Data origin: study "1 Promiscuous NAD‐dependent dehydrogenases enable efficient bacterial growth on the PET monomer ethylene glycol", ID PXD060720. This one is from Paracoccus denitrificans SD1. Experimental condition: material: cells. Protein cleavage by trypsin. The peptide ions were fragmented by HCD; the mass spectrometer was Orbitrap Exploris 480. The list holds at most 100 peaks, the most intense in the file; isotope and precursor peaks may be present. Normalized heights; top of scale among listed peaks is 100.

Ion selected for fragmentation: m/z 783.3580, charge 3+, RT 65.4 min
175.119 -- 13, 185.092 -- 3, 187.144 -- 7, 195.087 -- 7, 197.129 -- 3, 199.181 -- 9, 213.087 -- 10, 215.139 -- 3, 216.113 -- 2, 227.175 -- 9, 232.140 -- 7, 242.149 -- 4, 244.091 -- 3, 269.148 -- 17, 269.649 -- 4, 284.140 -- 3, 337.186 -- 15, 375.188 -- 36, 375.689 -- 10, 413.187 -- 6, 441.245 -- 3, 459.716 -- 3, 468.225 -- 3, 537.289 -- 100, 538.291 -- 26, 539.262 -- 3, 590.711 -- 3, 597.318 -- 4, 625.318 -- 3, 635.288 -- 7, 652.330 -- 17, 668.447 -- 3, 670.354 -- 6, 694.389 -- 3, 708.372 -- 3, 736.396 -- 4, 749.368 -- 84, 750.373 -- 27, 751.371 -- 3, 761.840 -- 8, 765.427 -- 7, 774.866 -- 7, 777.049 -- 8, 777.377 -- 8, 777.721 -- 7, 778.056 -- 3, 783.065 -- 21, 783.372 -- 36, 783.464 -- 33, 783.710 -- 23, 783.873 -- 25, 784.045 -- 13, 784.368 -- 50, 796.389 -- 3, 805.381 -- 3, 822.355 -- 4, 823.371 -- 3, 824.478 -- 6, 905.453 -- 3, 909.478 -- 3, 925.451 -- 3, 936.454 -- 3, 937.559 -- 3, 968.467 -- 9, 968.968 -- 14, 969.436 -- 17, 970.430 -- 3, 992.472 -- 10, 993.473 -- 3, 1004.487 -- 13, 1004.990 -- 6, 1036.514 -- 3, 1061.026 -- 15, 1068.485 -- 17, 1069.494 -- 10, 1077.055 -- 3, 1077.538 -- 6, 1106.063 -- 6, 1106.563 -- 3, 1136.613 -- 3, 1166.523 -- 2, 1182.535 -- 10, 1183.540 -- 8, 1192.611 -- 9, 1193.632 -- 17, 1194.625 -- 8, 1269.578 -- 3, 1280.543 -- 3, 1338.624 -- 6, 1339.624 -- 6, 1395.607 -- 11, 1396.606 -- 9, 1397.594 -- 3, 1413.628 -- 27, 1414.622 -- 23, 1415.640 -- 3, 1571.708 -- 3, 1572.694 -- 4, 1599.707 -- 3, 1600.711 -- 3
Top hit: [-17.0265]-QLGMANSHFVNSSGWPDPQHR
Certainty: 99%
Modifications: cyclisation to pyroglutamate on the N-terminus
Formula: C102H146N32O31S
Calculated monoisotopic mass: 2347.0552 Da
Precursor mass error: -1.3 ppm
Bonds covered: 11 of 20
Organism: Paracoccus denitrificans
Neutral mass: 2347.052 Da
Order not fixed by the main ion series: Q1-M4, A5-H8, P16-D17, P18-H20
Peak assignments:
537.289  y(4)
749.368  y(6)
375.188  y(6)++
750.373  y(6) isotope
1413.628  b(14)
538.291  y(4) isotope
1414.622  b(14) isotope
269.148  y(4)++
1068.485  b(10)
969.436  b(9)
175.119  y(1)
1395.607  b(14)-H2O
1182.535  b(11)
213.087  internal PD
375.689  y(6)++ isotope
1069.494  b(10) isotope
992.472  y(8)
1396.606  b(14)-H2O isotope
1183.540  b(11) isotope
635.288  b(12)++
413.187  b(4)
269.649  y(4)++ isotope
822.355  b(8)
1600.711  b(15) isotope
1599.707  b(15)
468.225  y(7)++
459.716  y(7)-NH3++
197.129  a(2)
284.140  internal WP
993.473  y(8) isotope
1269.578  b(12)
1571.708  a(15)
751.371  y(6) 2nd isotope
185.092  internal PD-CO
1166.523  y(10)